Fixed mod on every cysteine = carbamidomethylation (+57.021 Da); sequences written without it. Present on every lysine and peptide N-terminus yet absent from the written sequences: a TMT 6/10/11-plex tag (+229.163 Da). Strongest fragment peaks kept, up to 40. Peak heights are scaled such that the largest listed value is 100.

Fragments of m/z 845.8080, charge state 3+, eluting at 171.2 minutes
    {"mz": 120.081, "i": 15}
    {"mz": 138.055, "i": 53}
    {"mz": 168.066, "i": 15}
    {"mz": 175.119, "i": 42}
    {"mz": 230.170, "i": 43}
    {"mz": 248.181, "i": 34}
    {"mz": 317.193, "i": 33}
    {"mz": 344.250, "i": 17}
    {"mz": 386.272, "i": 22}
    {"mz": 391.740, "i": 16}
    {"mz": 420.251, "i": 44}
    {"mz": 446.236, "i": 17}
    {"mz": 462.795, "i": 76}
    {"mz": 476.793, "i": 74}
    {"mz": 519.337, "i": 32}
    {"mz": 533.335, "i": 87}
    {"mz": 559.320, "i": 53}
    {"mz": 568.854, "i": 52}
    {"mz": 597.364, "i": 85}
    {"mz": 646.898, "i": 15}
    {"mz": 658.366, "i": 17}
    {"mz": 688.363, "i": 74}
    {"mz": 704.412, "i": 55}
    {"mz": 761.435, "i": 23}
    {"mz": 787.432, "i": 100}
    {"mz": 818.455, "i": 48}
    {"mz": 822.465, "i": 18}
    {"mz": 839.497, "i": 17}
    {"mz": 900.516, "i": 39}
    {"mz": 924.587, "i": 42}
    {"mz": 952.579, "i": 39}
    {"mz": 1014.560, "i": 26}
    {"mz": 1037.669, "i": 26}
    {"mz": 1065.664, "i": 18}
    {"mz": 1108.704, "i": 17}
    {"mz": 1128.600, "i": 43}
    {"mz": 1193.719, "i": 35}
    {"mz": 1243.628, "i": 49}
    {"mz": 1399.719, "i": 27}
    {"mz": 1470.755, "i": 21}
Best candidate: RPGLEGLLAGVDNNLVELEAAR
Probability correct: 99%
Also possible: -
Modifications: only the fixed ones | Chemical formula: C107[13C]4H188N31[15N]O35 | Theoretical neutral mass: 2534.4019 Da | Precursor mass error: +0.1 ppm | Explained intensity: 82% | Bond coverage: 17 of 21 | From protein: E3 ubiquitin-protein ligase TRIM56 (TRIM56, Q9BRZ2) | Species: Homo sapiens | Observed mass: 2534.402 Da | Order taken from the database: P2-E5
Explained peaks: y1 at 175.119, whole tag at 230.170, y3 at 317.193, b1 at 386.272, b5++ at 391.740, b6++ at 420.251, y4 at 446.236, b7++ at 476.793, b8++ at 533.335, y5 at 559.320, b9++ at 568.854, b10++ at 597.364, b11++ at 646.898, y6 at 688.363, b12++ at 704.412, b13++ at 761.435, y7 at 787.432, b14++ at 818.455, b6-NH3 at 822.465, b6 at 839.497, y8 at 900.516, a7 at 924.587, b7 at 952.579, y9 at 1014.560, a8 at 1037.669, b8 at 1065.664, y10 at 1128.600, b10 at 1193.719, y11 at 1243.628, y13 at 1399.719, y14 at 1470.755

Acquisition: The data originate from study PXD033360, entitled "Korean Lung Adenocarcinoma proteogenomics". Species: Homo sapiens. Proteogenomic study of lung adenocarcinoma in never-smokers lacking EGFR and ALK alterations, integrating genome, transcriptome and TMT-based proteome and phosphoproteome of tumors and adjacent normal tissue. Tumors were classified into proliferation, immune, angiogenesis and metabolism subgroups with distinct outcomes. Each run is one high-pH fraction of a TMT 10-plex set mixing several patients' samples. The sample: material: lung tissue; clinical group: never-smoker lung adenocarcinoma without EGFR or ALK alteration; extract: tryptic peptides, high-pH reversed-phase fraction, global proteome; fraction: 17. The digesting enzyme was trypsin. Recorded with HCD fragmentation (instrument: Q Exactive).